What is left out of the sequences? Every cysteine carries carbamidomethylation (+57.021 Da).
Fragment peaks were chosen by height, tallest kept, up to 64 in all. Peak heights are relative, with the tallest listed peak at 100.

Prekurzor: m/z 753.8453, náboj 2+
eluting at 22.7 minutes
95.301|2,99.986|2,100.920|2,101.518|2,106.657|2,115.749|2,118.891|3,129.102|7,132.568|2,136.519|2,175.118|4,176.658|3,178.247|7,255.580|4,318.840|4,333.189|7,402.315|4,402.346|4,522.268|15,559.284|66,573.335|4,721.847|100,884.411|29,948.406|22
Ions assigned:
y1	175.12
y3	333.19
y5	559.28
p-CH4SO++	721.85
b8-CH4SO	884.41
b8	948.41
Best match: IASEM(+15.99)REDPETGR (fairly confident, 90%)
Modified residues: oxidation on M5
Molecular formula: C59H99N19O25S
Explained intensity: 76%
Cleavages seen: 3 of 12
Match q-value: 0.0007
Precursor neutral mass: 1505.676 Da
Residues whose order the peaks leave open: I1-D8, P9-E10, T11-G12

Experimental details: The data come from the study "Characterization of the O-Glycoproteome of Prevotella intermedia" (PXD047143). Origin (species): Prevotella intermedia ATCC 25611 = DSM 20706. The sample: strain: ATCC 25611. The digest was prepared with trypsin. Data were collected on Orbitrap Fusion Lumos.